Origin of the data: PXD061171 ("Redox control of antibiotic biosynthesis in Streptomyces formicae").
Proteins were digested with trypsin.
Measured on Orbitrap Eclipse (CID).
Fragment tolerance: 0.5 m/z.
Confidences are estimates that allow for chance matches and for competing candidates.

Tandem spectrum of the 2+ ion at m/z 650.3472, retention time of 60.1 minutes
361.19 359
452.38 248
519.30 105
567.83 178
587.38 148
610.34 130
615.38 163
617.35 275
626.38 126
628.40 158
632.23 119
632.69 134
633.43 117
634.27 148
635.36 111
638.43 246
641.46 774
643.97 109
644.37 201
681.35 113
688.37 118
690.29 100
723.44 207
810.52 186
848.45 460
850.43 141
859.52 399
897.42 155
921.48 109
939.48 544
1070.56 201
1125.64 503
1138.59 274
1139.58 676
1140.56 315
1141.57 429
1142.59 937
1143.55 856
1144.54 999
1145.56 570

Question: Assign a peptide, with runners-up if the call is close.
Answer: [TMTpro]-FGTLSEGER, 99%

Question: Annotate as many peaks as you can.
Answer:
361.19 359 y3
452.38 248 b1
519.30 105 ?
567.83 178 ?
587.38 148 ?
610.34 130 b3
615.38 163 ?
617.35 275 ?
626.38 126 ?
628.40 158 ?
632.23 119 ?
632.69 134 ?
633.43 117 ?
634.27 148 ?
635.36 111 ?
638.43 246 ?
641.46 774 prec-H2O²⁺
643.97 109 ?
644.37 201 ?
681.35 113 ?
688.37 118 ?
690.29 100 y6
723.44 207 b4
810.52 186 b5
848.45 460 y8
850.43 141 ?
859.52 399 ?
897.42 155 ?
921.48 109 b6-H2O
939.48 544 b6
1070.56 201 ?
1125.64 503 b8
1138.59 274 ?
1139.58 676 ?
1140.56 315 ?
1141.57 429 ?
1142.59 937 ?
1143.55 856 ?
1144.54 999 ?
1145.56 570 ?

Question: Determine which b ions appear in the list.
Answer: b1, b3, b4, b5, b6 and b8.

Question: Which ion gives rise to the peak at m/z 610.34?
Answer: For m/z 610.34, the assignment is b3: the first 3 residues (FGT), charge 1+.

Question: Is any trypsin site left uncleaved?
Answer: There are none.

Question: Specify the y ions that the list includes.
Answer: y3, y6 and y8.